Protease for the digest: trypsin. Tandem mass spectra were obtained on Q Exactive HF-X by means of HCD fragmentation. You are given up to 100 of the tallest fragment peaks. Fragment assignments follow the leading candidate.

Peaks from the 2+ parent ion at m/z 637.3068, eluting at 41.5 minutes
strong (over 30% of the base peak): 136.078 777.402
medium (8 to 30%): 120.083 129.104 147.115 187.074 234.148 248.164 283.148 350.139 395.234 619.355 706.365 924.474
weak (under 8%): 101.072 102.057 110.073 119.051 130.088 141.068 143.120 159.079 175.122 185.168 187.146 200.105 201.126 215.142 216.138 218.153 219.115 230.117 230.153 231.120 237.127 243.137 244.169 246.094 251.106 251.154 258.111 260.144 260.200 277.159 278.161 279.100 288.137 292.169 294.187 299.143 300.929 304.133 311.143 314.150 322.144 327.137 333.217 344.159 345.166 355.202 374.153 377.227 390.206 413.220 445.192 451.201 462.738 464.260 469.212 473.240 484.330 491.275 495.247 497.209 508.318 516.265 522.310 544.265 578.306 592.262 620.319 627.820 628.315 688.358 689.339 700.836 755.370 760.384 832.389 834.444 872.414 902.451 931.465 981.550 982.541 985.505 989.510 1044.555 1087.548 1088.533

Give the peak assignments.
101.072 Imm-Q | 120.083 Imm-F | 129.104 y1-H2O | 130.088 y1-NH3 | 136.078 Imm-Y | 147.115 y1 | 159.079 a2 | 187.074 b2 | 200.105 int(AQ) | 216.138 y2-H2O | 219.115 int(FA) | 231.120 int(MV) | 234.148 y2 | 246.094 int(NM) | 251.106 int(DY-CO) | 279.100 int(DY) | 283.148 int(YF-CO) | 311.143 int(YF) | 314.150 int(AQN) | 322.144 a3 | 333.217 y3 | 345.166 int(NMV) | 350.139 b3 | 374.153 int(QNM) | 445.192 int(AQNM) | 462.738 y8++ | 464.260 y4 | 469.212 a4 | 497.209 b4 | 578.306 y5 | 688.358 y6-H2O | 689.339 y6-NH3 | 706.365 y6 | 777.402 y7 | 924.474 y8

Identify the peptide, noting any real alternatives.
ADYFAQNMVSK (99%)

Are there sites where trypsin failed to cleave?
No missed sites.

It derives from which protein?
LacI family transcriptional regulator (MX635_00305, A0AAW8R5E8, Carnobacterium divergens), residues 49 to 59; the same sequence is also encoded elsewhere (other genes: 1).

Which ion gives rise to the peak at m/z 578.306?
For m/z 578.306, the assignment is y5: the last 5 residues (NMVSK), charge 1+.

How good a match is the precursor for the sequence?
Theoretical m/z = 637.2977, thus error = +14.3 ppm.